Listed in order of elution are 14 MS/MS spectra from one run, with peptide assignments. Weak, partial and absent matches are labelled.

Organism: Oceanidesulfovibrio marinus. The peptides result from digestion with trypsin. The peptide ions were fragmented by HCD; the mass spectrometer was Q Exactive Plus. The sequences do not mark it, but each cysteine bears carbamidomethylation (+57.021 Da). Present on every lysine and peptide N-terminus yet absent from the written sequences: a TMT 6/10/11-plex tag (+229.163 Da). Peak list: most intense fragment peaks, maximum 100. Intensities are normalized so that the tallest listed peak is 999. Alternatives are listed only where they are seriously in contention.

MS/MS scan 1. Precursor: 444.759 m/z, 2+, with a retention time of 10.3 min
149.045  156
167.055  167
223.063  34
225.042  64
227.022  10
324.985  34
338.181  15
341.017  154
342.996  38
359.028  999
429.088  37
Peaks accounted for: nothing assigned
First choice: unassigned

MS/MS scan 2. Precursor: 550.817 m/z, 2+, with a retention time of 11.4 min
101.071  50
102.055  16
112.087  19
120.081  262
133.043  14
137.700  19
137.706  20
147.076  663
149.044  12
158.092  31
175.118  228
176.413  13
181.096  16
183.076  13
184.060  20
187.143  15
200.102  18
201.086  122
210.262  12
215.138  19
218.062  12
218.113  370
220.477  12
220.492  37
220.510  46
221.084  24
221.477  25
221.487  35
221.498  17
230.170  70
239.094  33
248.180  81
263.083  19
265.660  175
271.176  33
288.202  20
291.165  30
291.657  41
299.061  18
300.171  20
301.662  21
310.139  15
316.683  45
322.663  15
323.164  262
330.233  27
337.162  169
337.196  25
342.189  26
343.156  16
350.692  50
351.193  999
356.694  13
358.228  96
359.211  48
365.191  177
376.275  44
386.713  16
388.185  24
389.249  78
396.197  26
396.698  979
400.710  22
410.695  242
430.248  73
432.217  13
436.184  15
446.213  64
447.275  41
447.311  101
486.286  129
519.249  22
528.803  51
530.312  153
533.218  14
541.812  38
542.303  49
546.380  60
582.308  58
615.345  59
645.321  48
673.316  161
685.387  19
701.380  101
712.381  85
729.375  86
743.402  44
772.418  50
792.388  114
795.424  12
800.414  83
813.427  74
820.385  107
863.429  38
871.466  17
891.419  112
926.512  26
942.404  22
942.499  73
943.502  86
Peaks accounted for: 175.118 (y1 +R), 288.202 (y2 +L), 389.249 (y3 +T), 615.345 (y5 +PE), 743.402 (y6 +Q), 358.228 (b1 +Q), 486.286 (b2 +Q), 712.381 (b4 +PE), 813.427 (b5 +T), 926.512 (b6 +L), 158.092 (y1-NH3), 271.176 (y2-NH3), 795.424 (b5-H2O), 330.233 (a1), 541.812 (prec-H2O 2+), 542.303 (prec-NH3 2+), 101.071 (imm Q), 102.055 (imm E), 112.087 (imm R-NH3), 230.170 (tag ion)
First choice: QQPETLR, likely, 65%

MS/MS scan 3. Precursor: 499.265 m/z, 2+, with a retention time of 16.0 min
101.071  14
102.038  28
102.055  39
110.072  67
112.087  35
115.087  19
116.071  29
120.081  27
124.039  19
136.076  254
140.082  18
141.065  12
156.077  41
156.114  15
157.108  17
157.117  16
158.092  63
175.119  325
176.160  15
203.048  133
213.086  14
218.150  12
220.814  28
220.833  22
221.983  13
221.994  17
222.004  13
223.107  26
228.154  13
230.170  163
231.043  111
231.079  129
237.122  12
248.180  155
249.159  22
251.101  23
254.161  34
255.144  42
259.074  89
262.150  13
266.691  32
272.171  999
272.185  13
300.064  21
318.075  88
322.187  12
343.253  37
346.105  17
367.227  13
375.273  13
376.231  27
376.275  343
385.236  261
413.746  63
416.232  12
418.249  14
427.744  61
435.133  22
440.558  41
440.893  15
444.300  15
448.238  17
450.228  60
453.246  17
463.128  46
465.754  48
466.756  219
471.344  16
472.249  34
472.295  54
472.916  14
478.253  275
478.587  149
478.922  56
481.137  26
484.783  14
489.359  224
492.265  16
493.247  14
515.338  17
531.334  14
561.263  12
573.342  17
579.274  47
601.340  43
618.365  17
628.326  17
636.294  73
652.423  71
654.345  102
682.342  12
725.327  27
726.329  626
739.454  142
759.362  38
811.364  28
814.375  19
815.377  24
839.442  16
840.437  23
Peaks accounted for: nothing assigned
First choice: none found

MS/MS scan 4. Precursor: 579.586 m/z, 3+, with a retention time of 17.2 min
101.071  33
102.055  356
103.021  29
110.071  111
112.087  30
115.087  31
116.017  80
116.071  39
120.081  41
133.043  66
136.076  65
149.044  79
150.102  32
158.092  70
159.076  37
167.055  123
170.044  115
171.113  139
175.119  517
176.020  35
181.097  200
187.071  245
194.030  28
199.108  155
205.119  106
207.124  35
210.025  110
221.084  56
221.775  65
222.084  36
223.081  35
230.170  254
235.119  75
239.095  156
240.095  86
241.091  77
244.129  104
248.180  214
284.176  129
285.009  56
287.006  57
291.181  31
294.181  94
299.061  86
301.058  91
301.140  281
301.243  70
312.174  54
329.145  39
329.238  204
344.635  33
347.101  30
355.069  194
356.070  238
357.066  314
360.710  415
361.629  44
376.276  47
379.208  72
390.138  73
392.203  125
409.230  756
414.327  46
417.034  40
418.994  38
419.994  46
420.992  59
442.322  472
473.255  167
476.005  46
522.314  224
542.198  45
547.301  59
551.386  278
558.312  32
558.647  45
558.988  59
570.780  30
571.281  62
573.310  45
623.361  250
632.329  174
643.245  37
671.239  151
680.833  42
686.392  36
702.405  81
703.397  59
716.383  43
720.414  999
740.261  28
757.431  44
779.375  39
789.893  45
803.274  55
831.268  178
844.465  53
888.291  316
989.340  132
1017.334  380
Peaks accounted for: nothing assigned
First choice: unassigned

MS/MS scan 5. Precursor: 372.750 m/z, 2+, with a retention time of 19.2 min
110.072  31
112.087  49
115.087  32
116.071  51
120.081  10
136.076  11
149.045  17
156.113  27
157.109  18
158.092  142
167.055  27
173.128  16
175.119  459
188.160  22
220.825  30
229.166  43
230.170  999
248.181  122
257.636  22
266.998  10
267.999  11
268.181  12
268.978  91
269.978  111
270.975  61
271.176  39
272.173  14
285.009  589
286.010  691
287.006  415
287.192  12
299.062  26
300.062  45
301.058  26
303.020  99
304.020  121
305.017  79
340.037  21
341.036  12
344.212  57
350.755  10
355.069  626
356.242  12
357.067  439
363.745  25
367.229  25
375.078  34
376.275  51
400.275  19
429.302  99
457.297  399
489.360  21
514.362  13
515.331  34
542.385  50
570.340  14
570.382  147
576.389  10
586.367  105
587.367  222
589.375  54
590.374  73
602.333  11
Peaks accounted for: nothing assigned
First choice: no peptide assigned

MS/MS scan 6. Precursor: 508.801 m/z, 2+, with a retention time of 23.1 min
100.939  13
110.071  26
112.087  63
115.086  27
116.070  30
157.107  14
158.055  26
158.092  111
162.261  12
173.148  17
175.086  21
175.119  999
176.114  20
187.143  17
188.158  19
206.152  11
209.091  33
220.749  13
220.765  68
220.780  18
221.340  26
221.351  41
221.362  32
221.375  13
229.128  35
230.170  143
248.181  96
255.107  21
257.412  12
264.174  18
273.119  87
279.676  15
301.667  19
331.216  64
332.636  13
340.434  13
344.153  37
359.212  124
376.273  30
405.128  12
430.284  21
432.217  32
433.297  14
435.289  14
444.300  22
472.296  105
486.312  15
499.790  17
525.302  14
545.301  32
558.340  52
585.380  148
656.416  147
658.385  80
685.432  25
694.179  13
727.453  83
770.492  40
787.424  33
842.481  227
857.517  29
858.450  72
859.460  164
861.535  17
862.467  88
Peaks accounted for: 175.119 (y1 +R), 432.217 (y4 +AAD), 545.301 (y5 +L), 658.385 (y6 +L), 359.212 (b1 +E), 472.296 (b2 +L), 585.380 (b3 +L), 656.416 (b4 +A), 727.453 (b5 +A), 842.481 (b6 +D), 157.107 (y1-H2O), 158.092 (y1-NH3), 273.119 (y2-NH3), 344.153 (y3-NH3), 331.216 (a1), 444.300 (a2), 499.790 (prec-H2O 2+), 112.087 (imm R-NH3), 230.170 (tag ion)
First choice: ELLAADR, very likely, 90%
Share of listed intensity explained: 65%; Protein's organism: Oceanidesulfovibrio marinus

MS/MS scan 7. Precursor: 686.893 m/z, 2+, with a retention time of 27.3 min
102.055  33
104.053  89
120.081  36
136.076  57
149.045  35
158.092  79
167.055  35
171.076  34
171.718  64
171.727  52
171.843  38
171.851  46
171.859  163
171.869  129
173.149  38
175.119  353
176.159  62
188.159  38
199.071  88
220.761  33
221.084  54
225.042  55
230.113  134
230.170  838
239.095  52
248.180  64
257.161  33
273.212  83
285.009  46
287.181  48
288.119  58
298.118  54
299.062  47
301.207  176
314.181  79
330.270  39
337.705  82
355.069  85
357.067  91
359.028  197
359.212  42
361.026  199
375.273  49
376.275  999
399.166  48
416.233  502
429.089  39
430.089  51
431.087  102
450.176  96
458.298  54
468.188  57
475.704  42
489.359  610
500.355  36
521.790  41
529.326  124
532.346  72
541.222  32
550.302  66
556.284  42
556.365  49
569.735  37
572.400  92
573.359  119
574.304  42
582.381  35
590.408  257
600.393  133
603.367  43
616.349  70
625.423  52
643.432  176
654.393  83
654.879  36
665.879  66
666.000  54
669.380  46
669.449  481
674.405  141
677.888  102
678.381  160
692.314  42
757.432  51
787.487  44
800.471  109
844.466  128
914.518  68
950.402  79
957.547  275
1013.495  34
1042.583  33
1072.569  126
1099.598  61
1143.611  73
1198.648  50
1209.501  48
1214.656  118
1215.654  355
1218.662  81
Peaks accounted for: 175.119 (y1 +R), 757.432 (y7), 844.466 (y8 +S), 957.547 (y9 +I), 1072.569 (y10 +D), 301.207 (b1 +A), 416.233 (b2 +D), 529.326 (b3 +I), 616.349 (b4 +S), 800.471 (b6 +AL), 914.518 (b7 +N), 1042.583 (b8 +Q), 1099.598 (b9 +G), 1198.648 (b10 +V), 158.092 (y1-NH3), 257.161 (y2-NH3), 314.181 (y3-NH3), 556.284 (y5-NH3), 669.380 (b5-H2O), 273.212 (a1), 677.888 (prec-H2O 2+), 678.381 (prec-NH3 2+), 230.170 (tag ion)
First choice: ADISALNQGVR, near certain, 99%
Share of listed intensity explained: 32%; Protein's organism: Oceanidesulfovibrio marinus

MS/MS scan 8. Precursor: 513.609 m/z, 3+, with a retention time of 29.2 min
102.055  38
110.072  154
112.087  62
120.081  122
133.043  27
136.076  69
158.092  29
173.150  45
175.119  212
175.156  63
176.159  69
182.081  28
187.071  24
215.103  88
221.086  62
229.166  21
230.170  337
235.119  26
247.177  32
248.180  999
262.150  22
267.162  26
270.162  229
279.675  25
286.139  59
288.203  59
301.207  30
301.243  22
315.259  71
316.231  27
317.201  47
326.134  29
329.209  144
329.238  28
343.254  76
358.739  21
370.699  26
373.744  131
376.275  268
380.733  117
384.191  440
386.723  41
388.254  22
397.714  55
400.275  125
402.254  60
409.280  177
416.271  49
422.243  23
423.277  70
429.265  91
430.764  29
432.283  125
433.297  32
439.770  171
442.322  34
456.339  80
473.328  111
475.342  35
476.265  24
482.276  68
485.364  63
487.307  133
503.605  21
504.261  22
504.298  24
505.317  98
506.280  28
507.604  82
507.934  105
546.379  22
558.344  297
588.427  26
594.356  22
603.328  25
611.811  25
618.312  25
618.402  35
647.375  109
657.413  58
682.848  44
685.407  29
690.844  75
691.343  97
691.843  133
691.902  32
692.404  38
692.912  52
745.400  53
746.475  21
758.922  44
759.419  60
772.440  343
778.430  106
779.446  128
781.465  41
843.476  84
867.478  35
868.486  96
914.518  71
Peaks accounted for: nothing assigned
First choice: no peptide assigned

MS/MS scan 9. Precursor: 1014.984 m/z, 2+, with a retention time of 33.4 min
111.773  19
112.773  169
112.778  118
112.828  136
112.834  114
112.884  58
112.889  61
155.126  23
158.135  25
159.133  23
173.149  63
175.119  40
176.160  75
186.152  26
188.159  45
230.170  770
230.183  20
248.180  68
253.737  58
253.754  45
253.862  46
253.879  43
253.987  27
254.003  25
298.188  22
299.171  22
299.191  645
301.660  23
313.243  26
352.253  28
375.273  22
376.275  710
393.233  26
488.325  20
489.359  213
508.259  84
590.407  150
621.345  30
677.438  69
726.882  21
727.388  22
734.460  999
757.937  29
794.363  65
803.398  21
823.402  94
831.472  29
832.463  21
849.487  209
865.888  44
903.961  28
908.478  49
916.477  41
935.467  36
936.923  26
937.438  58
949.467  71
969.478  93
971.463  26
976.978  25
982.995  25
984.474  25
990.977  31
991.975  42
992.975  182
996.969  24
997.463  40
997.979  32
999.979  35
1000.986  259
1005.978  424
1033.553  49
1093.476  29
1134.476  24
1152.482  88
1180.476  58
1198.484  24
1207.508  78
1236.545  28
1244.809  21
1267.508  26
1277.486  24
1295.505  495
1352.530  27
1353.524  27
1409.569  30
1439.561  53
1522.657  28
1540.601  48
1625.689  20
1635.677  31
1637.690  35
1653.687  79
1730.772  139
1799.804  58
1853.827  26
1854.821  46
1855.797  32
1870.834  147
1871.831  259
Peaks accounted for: nothing assigned
First choice: not identified

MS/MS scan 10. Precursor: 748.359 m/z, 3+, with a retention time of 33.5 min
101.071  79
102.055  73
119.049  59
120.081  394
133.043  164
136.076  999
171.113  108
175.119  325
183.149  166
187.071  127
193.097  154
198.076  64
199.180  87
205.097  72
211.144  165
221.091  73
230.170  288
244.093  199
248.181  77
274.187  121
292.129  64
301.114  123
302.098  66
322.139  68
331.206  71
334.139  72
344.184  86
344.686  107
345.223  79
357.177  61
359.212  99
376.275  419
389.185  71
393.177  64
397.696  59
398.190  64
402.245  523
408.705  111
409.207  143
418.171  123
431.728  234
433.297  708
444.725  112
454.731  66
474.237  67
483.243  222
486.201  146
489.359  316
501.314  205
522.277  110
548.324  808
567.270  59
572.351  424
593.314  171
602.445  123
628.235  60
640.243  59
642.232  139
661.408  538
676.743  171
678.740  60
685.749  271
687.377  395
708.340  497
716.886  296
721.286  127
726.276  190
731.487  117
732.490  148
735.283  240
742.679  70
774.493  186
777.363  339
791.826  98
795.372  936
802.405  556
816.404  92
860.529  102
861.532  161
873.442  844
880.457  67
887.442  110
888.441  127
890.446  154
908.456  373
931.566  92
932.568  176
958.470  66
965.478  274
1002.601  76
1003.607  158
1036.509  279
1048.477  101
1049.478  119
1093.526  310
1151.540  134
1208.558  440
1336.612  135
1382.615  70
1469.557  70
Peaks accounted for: nothing assigned
First choice: unknown

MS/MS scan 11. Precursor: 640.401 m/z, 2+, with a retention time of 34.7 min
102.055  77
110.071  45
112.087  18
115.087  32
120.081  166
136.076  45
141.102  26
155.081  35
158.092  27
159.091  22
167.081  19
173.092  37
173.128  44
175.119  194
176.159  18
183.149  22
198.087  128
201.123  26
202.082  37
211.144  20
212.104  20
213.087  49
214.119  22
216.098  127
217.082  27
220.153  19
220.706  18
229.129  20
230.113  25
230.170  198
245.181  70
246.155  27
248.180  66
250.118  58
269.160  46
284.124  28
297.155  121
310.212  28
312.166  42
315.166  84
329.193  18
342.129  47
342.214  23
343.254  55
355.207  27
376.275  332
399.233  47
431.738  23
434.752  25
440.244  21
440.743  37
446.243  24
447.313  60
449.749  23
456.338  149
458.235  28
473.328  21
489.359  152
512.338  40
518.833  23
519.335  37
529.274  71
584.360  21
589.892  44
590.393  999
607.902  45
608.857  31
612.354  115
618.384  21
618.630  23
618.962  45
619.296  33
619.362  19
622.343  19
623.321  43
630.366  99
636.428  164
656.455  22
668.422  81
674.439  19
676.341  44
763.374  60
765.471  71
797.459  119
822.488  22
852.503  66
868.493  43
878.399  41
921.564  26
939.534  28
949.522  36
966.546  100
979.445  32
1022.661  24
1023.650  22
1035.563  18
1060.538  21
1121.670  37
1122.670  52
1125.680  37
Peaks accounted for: nothing assigned
First choice: no peptide assigned

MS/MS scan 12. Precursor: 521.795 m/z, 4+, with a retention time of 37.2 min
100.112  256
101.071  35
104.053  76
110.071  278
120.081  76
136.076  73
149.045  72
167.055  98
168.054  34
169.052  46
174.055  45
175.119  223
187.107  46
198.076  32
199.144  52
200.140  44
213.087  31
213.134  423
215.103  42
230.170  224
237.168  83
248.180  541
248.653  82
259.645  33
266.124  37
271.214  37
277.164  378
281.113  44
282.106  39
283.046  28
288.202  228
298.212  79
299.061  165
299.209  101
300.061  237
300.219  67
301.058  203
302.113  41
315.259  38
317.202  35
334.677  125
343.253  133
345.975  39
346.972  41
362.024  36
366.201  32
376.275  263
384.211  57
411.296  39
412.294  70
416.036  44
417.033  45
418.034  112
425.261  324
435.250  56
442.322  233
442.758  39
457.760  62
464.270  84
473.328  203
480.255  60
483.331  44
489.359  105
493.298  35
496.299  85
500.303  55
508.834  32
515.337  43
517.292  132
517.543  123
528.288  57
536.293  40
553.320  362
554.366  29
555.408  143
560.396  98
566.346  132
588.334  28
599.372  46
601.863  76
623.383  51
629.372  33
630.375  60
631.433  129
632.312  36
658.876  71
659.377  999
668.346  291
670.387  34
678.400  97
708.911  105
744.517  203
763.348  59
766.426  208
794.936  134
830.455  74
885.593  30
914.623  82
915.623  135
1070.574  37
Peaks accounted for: nothing assigned
First choice: not identified

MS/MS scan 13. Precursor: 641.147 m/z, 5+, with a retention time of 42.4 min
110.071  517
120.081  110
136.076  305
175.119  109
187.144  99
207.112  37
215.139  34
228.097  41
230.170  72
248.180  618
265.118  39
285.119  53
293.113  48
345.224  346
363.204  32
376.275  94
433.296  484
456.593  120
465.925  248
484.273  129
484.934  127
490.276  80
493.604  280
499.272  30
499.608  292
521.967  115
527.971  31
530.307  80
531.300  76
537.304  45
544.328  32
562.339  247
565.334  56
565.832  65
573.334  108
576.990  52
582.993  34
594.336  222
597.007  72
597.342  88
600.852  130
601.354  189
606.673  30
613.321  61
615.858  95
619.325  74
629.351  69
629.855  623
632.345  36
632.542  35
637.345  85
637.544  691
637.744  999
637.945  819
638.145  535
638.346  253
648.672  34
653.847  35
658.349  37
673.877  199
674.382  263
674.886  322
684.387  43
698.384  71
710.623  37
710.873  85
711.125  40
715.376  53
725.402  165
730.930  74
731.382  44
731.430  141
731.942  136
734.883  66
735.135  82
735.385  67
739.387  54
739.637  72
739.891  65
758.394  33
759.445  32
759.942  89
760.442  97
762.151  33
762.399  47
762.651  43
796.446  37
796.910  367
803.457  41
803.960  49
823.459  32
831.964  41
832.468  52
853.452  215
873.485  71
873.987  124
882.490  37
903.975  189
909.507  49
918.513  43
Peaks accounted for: nothing assigned
First choice: no reliable match

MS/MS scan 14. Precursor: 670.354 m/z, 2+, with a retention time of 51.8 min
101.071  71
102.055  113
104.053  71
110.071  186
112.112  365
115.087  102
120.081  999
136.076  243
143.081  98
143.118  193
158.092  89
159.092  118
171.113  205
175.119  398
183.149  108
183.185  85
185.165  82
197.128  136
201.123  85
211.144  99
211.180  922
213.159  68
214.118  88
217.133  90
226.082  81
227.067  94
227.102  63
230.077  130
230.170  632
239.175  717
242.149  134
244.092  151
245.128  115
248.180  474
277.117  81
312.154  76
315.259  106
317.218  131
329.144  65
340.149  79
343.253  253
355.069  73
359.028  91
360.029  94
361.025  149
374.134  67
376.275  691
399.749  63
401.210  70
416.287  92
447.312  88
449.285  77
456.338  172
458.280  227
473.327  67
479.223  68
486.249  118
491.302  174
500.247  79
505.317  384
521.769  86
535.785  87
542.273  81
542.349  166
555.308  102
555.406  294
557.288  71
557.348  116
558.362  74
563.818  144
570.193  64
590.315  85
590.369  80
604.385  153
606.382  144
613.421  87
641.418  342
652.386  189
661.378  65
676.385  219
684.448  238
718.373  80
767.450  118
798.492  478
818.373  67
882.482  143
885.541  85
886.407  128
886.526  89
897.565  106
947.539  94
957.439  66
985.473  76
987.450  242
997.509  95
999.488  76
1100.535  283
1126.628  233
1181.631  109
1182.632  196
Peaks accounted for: nothing assigned
First choice: no reliable match